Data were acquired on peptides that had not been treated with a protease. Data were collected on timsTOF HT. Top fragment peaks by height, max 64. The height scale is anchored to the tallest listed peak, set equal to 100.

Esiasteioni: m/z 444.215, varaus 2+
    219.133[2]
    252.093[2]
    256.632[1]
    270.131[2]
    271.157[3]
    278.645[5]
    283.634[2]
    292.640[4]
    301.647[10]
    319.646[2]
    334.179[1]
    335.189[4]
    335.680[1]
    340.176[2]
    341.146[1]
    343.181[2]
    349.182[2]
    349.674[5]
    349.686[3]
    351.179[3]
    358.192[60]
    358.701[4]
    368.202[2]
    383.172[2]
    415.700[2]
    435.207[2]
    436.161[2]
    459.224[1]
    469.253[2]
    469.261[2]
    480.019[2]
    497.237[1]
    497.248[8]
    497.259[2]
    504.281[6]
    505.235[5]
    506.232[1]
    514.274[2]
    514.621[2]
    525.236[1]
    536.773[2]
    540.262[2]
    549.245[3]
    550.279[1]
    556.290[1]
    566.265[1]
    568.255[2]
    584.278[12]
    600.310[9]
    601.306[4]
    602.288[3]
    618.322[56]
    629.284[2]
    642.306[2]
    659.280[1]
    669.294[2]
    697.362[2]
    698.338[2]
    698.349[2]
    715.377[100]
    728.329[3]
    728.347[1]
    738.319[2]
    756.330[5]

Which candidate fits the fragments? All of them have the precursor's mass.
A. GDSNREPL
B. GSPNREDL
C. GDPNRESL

Option C, GDPNRESL. b and y ion matches: 5 for A, 3 for B and 9 for C.

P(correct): 99%
Peak labels: 219.133 y2, 252.093 b3-H2O, 349.182 y6-H2O++, 349.674 y6-NH3++, 358.192 y6++, 415.700 y7++, 435.207 precursor-H2O++, 497.248 PNRE internal, 504.281 y4, 540.262 b5, 584.278 PNRES internal, 600.310 y5-H2O, 601.306 y5-NH3, 618.322 y5, 669.294 b6, 697.362 y6-H2O, 698.349 y6-NH3, 715.377 y6, 738.319 b7-H2O, 756.330 b7